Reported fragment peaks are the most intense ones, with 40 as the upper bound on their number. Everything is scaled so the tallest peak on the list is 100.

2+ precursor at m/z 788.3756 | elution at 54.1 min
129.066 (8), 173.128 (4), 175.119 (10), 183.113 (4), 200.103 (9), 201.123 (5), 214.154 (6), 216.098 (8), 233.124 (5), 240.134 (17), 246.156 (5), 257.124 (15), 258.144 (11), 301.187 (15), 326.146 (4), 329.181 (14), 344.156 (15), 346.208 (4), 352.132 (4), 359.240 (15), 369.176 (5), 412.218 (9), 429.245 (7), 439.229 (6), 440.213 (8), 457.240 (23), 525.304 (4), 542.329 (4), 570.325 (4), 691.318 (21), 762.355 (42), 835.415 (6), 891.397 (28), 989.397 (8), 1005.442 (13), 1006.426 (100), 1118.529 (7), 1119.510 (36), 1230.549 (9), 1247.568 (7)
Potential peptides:
- LSGAQIN(+0.98)EAGC(+57.02)DLAR, 99%
Calculated mass: 1574.7359 Da
Mass error: +0.5 ppm
Matched intensity: 87%
Bonds covered: 11 of 14
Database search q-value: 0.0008
Labelled peaks: int(GA) (129.066); a2 (173.128); y1 (175.119); b2-H2O (183.113); int(AQ) (200.103); b2 (201.123); int(SGA) (216.098); b3-H2O (240.134); y2 (246.156); int(GAQ) (257.124); b3 (258.144); a4 (301.187); b4 (329.181); int(SGAQ) (344.156); y3 (359.240); a5 (429.245); b5-H2O (439.229); b5-NH3 (440.213); b5 (457.240); a6 (542.329); b6 (570.325); y6 (691.318); y7 (762.355); y8 (891.397); y9-NH3 (989.397); y9 (1006.426); y10 (1119.510); y11-NH3 (1230.549); y11 (1247.568)

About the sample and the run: Sample from Dicentrarchus labrax. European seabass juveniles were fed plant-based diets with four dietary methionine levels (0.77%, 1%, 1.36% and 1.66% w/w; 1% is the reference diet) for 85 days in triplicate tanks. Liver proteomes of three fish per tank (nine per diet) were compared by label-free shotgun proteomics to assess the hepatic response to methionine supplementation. The proteins underwent trypsin digestion. MS used: Q Exactive.